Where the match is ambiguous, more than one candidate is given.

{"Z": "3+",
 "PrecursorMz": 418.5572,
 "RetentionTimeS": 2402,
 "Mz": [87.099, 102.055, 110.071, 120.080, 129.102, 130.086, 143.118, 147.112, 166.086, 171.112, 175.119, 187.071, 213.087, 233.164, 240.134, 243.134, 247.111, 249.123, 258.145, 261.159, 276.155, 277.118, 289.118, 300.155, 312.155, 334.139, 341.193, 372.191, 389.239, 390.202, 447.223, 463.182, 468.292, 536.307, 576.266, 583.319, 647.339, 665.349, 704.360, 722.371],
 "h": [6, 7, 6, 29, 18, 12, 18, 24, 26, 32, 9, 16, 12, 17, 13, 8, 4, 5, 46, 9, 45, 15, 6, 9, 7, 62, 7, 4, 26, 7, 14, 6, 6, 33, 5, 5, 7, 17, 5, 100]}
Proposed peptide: VM(+15.99)PDVLLEHGK
How sure: probable
Modified residues: oxidation on M2
Theoretical neutral mass: 1252.6486 Da
Precursor error: +1.0 ppm
Share of listed intensity explained: 16%
Cleavages seen: 4 of 10
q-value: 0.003
Residues the ladder does not order: V1-M2, P3-L6, L7-E8, H9-G10
Peaks accounted for: [(147.112, "y1+"), (341.193, "y3+"), (583.319, "y5+"), (247.111, "b2+"), (129.102, "y1-H2O+"), (130.086, "y1-NH3+"), (389.239, "y7-H2O++"), (102.055, "imm(E)"), (110.071, "imm(H)")]

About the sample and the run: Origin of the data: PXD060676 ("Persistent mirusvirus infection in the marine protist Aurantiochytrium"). Experimental condition: organism: Aurantiochytrium limacinum; strain: ATCC MYA-1381. The sample was digested using trypsin. Measured on Orbitrap Fusion Lumos (HCD).